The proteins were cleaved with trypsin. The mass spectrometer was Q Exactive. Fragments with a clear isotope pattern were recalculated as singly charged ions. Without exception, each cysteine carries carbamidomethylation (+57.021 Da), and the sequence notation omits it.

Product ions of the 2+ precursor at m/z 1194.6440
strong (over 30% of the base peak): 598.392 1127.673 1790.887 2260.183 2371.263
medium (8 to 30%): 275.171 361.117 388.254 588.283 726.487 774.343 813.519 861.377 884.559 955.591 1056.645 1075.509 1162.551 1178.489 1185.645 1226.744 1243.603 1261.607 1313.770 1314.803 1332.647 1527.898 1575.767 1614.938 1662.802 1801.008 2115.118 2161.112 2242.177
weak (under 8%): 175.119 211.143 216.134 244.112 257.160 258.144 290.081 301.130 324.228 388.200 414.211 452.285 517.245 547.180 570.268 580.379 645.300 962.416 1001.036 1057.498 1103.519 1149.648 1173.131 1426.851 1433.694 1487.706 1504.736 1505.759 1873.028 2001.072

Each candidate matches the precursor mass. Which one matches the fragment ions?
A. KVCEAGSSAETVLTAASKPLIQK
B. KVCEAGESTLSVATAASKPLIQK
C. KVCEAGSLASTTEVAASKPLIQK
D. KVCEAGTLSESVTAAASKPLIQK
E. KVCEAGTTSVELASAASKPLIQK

Answer: B

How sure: 99%
Assignments: 211.143 b2-NH3 | 216.134 internal SK | 257.160 y2-H2O | 258.144 y2-NH3 | 275.171 y2 | 290.081 internal CE | 324.228 internal PLI | 361.117 internal CEA | 388.200 b3 | 388.254 y3 | 452.285 internal PLIQ | 517.245 b4 | 570.268 b5-H2O | 588.283 b5 | 598.392 y5 | 645.300 b6 | 726.487 y6 | 774.343 b7 | 813.519 y7 | 861.377 b8 | 884.559 y8 | 955.591 y9 | 962.416 b9 | 1056.645 y10 | 1057.498 b10-H2O | 1075.509 b10 | 1127.673 y11 | 1162.551 b11 | 1185.645 p-H2O^2 | 1226.744 y12 | 1243.603 b12-H2O | 1261.607 b12 | 1313.770 y13 | 1332.647 b13 | 1426.851 y14 | 1433.694 b14 | 1487.706 b15-NH3 | 1504.736 b15 | 1527.898 y15 | 1575.767 b16 | 1614.938 y16 | 1662.802 b17 | 1790.887 b18 | 1801.008 y18 | 2161.112 y21 | 2242.177 b22 | 2260.183 y22